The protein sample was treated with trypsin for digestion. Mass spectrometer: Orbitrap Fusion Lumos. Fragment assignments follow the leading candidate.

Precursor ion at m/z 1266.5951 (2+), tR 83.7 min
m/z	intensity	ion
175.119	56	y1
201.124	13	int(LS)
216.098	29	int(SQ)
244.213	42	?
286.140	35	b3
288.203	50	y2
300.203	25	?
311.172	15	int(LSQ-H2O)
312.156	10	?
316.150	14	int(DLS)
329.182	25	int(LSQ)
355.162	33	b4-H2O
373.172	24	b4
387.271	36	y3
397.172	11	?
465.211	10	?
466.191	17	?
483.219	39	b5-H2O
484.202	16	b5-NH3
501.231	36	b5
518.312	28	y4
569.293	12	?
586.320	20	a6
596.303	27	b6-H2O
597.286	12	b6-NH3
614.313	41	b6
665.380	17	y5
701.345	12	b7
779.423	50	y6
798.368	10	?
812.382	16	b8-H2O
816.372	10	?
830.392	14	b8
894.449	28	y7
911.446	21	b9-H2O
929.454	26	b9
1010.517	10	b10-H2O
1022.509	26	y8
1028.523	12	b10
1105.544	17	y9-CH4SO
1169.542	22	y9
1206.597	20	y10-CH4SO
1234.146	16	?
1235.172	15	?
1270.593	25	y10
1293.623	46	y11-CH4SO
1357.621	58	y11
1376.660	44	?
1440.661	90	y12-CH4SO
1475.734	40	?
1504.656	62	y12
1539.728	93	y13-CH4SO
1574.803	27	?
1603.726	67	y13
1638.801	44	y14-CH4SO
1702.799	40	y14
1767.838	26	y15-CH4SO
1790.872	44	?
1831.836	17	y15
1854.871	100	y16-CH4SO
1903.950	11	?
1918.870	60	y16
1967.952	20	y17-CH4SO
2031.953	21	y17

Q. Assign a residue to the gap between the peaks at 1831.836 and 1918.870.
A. Taking the difference yields 87.034, in agreement with serine (S), residue mass 87.032.

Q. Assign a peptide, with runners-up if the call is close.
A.
1. GDLSQISEVVM(ox)STM(ox)QDNFMVIR, probability 0.99

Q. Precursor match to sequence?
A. theoretical_mz=1266.5926; error=+2.0 ppm.

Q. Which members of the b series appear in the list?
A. b3, b4, b5, b6, b7, b8, b9 and b10.

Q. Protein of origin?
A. Unconventional myosin IB (EHI_110810, C4LUC7), residues 837 to 858.

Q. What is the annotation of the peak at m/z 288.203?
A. The peak at m/z 288.203 is the ion y2, which here means the last 2 residues (IR), charge 1+.